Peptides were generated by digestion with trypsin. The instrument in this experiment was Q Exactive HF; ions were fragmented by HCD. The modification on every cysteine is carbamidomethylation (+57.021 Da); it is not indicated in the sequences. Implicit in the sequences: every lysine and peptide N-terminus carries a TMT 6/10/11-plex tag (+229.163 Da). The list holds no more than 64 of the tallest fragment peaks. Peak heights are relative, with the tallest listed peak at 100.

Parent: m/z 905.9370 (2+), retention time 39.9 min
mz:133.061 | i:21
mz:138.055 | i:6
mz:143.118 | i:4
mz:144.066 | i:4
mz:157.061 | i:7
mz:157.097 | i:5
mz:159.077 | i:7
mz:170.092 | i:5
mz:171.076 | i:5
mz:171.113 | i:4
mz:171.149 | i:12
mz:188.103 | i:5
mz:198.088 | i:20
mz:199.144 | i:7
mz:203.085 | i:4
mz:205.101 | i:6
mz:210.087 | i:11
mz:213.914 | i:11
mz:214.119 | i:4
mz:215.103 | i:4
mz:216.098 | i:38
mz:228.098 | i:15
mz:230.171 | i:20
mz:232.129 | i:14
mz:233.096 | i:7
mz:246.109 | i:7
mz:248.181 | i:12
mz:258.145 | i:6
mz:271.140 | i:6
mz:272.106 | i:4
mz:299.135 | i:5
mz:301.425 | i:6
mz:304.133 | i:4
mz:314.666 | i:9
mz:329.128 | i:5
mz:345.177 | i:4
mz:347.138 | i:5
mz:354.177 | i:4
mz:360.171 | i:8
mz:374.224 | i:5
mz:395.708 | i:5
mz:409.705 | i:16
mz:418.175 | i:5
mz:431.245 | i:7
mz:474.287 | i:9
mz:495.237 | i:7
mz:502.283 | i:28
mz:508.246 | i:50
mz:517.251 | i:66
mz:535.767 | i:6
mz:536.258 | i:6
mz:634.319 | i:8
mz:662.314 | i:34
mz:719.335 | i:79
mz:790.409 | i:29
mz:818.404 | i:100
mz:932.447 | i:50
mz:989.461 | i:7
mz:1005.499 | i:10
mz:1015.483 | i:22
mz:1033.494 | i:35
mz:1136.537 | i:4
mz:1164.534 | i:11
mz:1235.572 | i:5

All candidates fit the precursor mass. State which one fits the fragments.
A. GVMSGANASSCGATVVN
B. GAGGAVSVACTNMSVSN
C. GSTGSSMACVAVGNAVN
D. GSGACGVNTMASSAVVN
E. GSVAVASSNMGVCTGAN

D
Tally of matched b and y ions: 2 for A, 1 for B, 3 for C, 12 for D and 2 for E.

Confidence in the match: confident, 99%
Peak identities:
133.061: y1
232.129: y2
374.224: b2
431.245: b3
502.283: b4
662.314: b5
719.335: b6
818.404: b7
932.447: b8
1033.494: b9
1164.534: b10
1235.572: b11
214.119: y2-H2O
215.103: y2-NH3
1015.483: b9-H2O
474.287: a4
634.319: a5
790.409: a7
1005.499: a9
1136.537: a10
143.118: int(AV-CO)
157.097: int(GV)
159.077: int(AS)
171.113: int(AV)
171.149: int(VV-CO)
188.103: int(NT-CO)
198.088: int(NT-H2O)
199.144: int(VV)
203.085: int(MA)
205.101: int(TM-CO)
216.098: int(NT)
228.098: int(ASS-H2O)
233.096: int(TM)
246.109: int(ASS)
258.145: int(SAV)
271.140: int(GVN)
304.133: int(TMA)
329.128: int(NTM-H2O)
345.177: int(SSAV)
347.138: int(NTM)
418.175: int(NTMA)
230.171: cleaved tag